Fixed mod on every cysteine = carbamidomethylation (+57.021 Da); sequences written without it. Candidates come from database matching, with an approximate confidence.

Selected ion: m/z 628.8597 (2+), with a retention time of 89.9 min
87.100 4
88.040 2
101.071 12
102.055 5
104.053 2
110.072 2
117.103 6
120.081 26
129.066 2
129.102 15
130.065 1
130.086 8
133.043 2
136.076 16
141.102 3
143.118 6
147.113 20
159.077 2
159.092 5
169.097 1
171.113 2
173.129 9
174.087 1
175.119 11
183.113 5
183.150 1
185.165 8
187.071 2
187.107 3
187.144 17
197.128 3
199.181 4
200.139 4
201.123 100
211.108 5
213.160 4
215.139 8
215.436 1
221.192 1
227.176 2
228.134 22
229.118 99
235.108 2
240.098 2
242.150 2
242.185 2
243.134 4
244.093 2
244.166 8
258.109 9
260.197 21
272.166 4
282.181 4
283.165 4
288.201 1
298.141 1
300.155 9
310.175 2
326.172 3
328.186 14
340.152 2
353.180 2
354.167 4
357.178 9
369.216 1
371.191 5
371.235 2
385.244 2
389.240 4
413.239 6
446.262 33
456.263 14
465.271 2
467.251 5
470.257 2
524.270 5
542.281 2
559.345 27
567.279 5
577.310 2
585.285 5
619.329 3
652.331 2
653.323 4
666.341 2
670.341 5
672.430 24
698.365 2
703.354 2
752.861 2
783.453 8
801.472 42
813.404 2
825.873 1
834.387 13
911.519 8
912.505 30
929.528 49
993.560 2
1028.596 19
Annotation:
147.113: y1
260.197: y2
389.240: y3
446.262: y4
559.345: y5
672.430: y6
801.472: y7
929.528: y8
465.271: y8^2
1028.596: y9
229.118: b2
328.186: b3
585.285: b5
698.365: b6
129.102: y1-H2O
130.086: y1-NH3
242.185: y2-H2O
783.453: y7-H2O
911.519: y8-H2O
912.505: y8-NH3
456.263: y8-H2O^2
211.108: b2-H2O
310.175: b3-H2O
567.279: b5-H2O
88.040: a1
201.123: a2
143.118: int(LG-CO)
159.077: int(GE-CO)
171.113: int(LG)
185.165: int(LV-CO)
187.071: int(GE)
199.181: int(IL-CO)
200.139: int(VQ-CO)
213.160: int(LV)
215.139: int(EI-CO)
227.176: int(IL)
228.134: int(VQ)
240.098: int(QE-H2O)
243.134: int(EI)
258.109: int(QE)
300.155: int(LGE)
353.180: int(QEI-H2O)
357.178: int(VQE)
371.191: int(QEI)
413.239: int(EILG)
101.071: imm(Q)
102.055: imm(E)
Top hit: DLVQEILGEIK, probability 99%
Mods: none; Cleavages seen: 9 of 10; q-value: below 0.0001; Measured neutral mass: 1255.705 Da

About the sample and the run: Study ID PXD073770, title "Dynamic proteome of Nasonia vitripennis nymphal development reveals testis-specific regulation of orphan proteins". Derived from Nasonia vitripennis. Peptides were generated by digestion with trypsin. Mass spectrometer used: Q Exactive HF.